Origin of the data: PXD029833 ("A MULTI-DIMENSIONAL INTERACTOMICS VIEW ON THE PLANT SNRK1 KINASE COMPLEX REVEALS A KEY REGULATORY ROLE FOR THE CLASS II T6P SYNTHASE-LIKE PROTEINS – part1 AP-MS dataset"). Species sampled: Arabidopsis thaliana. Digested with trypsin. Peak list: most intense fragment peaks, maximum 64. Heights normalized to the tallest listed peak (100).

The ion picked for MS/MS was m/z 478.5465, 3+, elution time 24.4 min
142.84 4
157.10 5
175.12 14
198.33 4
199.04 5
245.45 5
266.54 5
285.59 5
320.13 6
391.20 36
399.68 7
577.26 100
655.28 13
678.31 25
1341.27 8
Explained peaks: 391.20 = y(3), 577.26 = y(5), 655.28 = b(6), 678.31 = y(6)
Assignment: TTNHSNTTGESER - very likely
Theoretical neutral mass: 1432.6179 Da
Error: -0.1 ppm
Backbone bonds with an ion: 4 of 12
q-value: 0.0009
Order not fixed by the main ion series: T1-N6, G9-E10, S11-R13